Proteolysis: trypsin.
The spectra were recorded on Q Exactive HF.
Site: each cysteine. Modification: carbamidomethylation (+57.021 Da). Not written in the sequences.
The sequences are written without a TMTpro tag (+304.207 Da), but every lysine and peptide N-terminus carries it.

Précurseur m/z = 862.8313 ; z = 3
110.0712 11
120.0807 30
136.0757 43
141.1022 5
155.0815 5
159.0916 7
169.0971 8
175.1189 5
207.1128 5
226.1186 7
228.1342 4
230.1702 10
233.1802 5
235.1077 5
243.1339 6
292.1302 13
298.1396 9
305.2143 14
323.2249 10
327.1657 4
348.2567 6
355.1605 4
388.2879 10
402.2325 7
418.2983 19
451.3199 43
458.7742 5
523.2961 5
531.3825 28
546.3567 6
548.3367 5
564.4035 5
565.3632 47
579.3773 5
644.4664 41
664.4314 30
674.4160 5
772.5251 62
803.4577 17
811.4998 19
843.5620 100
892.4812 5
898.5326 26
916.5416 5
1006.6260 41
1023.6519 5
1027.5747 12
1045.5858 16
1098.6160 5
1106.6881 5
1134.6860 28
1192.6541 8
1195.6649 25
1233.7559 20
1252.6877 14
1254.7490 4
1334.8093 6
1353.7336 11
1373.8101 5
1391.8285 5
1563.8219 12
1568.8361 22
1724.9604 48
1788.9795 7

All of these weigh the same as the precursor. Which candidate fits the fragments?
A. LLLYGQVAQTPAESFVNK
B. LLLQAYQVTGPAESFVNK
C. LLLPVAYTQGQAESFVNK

LLLQAYQVTGPAESFVNK, labeled B.

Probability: 99%
Matched peaks: b5 843.5620, b4 772.5251, y2 565.3632, y1 451.3199, imm. Y 136.0757, b6 1006.6260, b3 644.4664, imm. F 120.0807, y3 664.4314, b7 1134.6860, b2 531.3825, y5 898.5326, y8 1195.6649, b8 1233.7559, y4 811.4998, b1 418.2983, whole tag 305.2143, y9 1252.6877, internal YQ 292.1302, y6 1027.5747, y12-NH3 1563.8219, y10 1353.7336, internal PAE 298.1396, internal PA 169.0971, internal GPA 226.1186, b9 1334.8093, internal PA-CO 141.1022, y2-NH3 548.3367, internal AY-CO 207.1128, internal AY 235.1077, internal GP 155.0815, a7 1106.6881, y7 1098.6160, b10-H2O 1373.8101, b10 1391.8285, internal GPAE 355.1605, internal QV 228.1342, internal TGPA 327.1657
Probable second peptide in the scan: LQQELEFLEVQEEYIKDEQK [z=4] - b2 546.3567, y2 579.3773, b3 674.4160, b4 803.4577, b5 916.5416, b6 1045.5858, b7 1192.6541